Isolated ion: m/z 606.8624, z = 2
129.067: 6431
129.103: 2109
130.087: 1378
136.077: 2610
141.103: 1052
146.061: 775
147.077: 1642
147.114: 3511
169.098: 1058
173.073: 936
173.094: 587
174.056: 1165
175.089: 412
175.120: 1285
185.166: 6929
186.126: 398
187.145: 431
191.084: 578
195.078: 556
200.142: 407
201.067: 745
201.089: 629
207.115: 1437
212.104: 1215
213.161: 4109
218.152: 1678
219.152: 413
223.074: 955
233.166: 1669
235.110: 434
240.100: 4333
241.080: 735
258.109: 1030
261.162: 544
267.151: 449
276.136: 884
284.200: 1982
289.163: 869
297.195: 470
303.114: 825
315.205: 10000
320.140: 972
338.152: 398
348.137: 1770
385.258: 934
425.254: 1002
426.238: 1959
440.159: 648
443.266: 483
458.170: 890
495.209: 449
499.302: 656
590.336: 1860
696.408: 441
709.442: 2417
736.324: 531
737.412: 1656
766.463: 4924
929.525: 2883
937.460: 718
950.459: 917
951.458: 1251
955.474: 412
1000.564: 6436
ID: VIAYGPLNPIR (99%)
Mods: none
Share of listed intensity explained: 34%
Bond coverage: 7 of 10
Protein's organism: Bombyx mori
Observed mass: 1211.710 Da
Ions assigned: imm(Y) 136.077 | y1 175.120 | a2 185.166 | b2 213.161 | b3 284.200 | y3 385.258 | y4 499.302 | b7-H2O 696.408 | y6 709.442 | y7 766.463 | y8 929.525 | y9 1000.564

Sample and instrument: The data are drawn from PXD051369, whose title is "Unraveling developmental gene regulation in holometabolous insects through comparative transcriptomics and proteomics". The sample analysed here came from Bombyx mori. Protein digestion was performed with trypsin. Fragmentation was carried out by HCD, with Orbitrap Exploris 480 as the instrument.